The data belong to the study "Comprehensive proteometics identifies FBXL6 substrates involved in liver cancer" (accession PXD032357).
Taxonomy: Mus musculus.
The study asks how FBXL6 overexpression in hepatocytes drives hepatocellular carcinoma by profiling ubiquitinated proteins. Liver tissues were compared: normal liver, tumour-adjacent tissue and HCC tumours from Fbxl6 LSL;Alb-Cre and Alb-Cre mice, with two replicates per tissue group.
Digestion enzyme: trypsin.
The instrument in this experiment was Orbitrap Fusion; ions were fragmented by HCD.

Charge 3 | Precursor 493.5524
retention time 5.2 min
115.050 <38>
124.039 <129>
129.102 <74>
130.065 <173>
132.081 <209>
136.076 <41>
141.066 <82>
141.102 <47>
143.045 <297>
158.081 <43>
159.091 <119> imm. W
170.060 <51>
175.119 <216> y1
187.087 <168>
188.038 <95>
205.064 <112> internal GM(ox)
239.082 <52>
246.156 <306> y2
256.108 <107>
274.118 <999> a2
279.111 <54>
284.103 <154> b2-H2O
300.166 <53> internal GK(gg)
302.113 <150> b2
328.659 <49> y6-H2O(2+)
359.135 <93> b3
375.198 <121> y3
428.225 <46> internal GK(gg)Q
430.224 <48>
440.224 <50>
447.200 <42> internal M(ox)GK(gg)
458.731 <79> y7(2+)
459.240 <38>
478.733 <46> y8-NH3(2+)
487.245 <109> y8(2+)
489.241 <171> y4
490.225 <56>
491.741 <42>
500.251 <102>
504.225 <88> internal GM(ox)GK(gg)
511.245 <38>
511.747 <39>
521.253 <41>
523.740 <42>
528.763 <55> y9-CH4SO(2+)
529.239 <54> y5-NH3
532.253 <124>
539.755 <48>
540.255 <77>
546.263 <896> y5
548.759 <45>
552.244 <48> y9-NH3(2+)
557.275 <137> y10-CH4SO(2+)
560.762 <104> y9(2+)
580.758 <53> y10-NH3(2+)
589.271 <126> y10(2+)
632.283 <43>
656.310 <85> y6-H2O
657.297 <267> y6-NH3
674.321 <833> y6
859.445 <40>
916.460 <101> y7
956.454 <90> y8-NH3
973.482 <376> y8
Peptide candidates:
1. DWGM(ox)GK(gg)QGNEAR, 99%
Chemical formula: C59H91N21O22S | Precursor mass error: -1.0 ppm | Matched intensity: 71% | Cleavages seen: 10 of 11 | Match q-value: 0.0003 | Protein: Cytochrome P450 2E1 (Cyp2e1, Q05421) | Protein positions: 135-146 | Order not fixed by the main ion series: D1-W2